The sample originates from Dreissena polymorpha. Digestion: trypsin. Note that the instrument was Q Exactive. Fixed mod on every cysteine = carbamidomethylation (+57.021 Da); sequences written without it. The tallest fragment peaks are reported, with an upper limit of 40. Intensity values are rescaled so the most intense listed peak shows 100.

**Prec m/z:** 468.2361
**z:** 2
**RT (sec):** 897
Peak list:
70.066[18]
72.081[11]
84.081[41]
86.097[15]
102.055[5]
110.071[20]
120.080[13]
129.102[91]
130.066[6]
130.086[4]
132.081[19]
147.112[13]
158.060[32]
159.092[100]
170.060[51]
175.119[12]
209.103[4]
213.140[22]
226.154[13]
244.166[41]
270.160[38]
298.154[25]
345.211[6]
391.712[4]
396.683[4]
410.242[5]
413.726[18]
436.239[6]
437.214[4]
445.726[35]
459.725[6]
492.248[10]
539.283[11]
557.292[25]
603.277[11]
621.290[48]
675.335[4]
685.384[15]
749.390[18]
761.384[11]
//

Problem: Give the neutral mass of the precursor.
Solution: 934.458 Da, found by subtracting 1.00728 from the m/z and multiplying the difference by 2.

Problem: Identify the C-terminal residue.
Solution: K (lysine).

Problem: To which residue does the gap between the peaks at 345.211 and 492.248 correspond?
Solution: The interval measures 147.037 and matches methionine (M) with oxidation, residue mass 147.035.

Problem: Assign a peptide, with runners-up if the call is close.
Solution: WKEM[Oxidation]TPK
Confidence in the match: 0.99
Other candidates: none

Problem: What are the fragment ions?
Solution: y1 = 147.11; y2 = 244.17; y3 = 345.21; y4 = 492.25; y5 = 621.29; y6 = 749.39; y1-18 = 129.10; y1-17 = 130.09; y2-18 = 226.15; y5-64 = 557.29; y5-18 = 603.28; y6-64 = 685.38; b2-17 = 298.15; prec-64(2+) = 436.24; prec-17(2+) = 459.73; immonium P = 70.07; immonium K-17 = 84.08; immonium E = 102.06; immonium W = 159.09

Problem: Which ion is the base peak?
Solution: That peak, m/z 159.092, is immonium W: the immonium ion of tryptophan.

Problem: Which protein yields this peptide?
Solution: HMG box domain-containing protein (DPMN_112028, A0A9D4QPJ6), residues 48 to 54.